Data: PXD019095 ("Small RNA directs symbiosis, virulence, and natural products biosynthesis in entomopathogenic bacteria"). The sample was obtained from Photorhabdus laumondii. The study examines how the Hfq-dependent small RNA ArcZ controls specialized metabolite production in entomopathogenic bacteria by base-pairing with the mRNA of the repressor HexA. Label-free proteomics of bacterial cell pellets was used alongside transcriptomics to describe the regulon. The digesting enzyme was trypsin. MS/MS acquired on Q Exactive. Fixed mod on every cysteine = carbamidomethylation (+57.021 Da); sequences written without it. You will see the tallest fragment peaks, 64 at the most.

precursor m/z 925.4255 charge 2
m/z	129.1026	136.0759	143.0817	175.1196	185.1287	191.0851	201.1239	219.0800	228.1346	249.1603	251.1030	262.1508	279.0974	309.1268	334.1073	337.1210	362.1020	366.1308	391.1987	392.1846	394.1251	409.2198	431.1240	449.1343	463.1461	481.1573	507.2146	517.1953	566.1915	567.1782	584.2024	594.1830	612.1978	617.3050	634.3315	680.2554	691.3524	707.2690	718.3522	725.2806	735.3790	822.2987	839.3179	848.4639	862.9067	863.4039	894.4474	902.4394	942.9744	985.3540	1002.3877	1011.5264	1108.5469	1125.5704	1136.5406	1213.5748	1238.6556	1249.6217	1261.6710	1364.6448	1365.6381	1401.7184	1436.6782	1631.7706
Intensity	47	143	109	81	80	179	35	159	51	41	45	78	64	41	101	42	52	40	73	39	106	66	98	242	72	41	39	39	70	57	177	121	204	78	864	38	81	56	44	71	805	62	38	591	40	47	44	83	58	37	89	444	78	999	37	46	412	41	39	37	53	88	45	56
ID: SMDDYINYITPQFSR
Assignment confidence: 0.99
Close rivals: none
Chemical formula: C82H120N20O27S
Mass error: +0.6 ppm
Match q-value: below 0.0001
From protein: Phosphoribulokinase (GPY51_12230, A0A6L9JNC3)
Taxon: Photorhabdus laumondii
Order not shown by the fragments: S1-M2, P11-Q12
Annotation: 136.0759 -> imm. Y; 175.1196 -> y1+; 191.0851 -> a2+; 219.0800 -> b2+; 228.1346 -> IN internal; 251.1030 -> DY-CO internal; 262.1508 -> y2+; 279.0974 -> DY internal; 334.1073 -> b3+; 362.1020 -> MDD internal; 391.1987 -> YIN internal; 392.1846 -> DYI internal; 394.1251 -> DDY internal; 409.2198 -> y3+; 431.1240 -> b4-H2O+; 449.1343 -> b4+; 507.2146 -> DDYI internal; 584.2024 -> a5+; 594.1830 -> b5-H2O+; 612.1978 -> b5+; 617.3050 -> y5-NH3+; 634.3315 -> y5+; 707.2690 -> b6-H2O+; 718.3522 -> y6-NH3+; 725.2806 -> b6+; 735.3790 -> y6+; 822.2987 -> b7-NH3+; 839.3179 -> b7+; 848.4639 -> y7+; 985.3540 -> b8-NH3+; 1002.3877 -> b8+; 1011.5264 -> y8+; 1108.5469 -> y9-NH3+; 1125.5704 -> y9+; 1238.6556 -> y10+; 1401.7184 -> y11+; 1631.7706 -> y13+